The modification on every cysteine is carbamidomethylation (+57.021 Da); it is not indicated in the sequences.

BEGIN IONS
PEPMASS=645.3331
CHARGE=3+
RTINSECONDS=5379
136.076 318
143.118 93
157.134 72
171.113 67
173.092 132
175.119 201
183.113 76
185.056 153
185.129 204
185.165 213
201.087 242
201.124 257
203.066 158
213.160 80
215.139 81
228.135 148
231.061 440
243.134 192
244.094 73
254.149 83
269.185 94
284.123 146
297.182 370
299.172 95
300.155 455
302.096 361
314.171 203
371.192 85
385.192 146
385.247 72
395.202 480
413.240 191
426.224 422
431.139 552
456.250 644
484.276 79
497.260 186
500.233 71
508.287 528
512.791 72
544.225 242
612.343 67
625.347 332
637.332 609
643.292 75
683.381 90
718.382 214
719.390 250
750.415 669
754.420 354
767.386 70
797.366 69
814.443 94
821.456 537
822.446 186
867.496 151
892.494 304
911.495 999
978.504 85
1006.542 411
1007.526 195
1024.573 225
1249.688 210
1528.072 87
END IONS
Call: DDAEIVTALNAALELGYR
Reliability: 99%
Calculated mass: 1932.9793 Da | Explained intensity: 46% | Bond coverage: 13 of 17 | Species: Psylliodes chrysocephalus | Neutral mass: 1932.977 Da | Residues whose order the peaks leave open: T7-L9, G16-Y17
Explained peaks:
750.415	y6
637.332	y5
431.139	b4
821.456	y7
508.287	y4
395.202	y3
300.155	internal-ELG
231.061	b2
1006.542	y9
302.096	b3
136.076	immonium Y
892.494	y8
544.225	b5
314.171	internal-AEI
175.119	y1
413.240	internal-AEIV
203.066	a2
299.172	internal-ALN
643.292	b6
385.247	internal-IVTA
797.366	b8-H2O

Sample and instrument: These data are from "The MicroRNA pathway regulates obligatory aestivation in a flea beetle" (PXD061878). The origin of the sample is Psylliodes chrysocephalus. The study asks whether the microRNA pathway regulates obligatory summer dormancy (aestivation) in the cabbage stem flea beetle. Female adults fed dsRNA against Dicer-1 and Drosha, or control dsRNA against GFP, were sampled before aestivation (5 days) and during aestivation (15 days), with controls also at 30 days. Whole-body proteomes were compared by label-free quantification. Conditions of this sample: material: whole body, adult females (pool of 4). Enzyme used for proteolysis: trypsin. Recorded with HCD fragmentation (instrument: Q Exactive).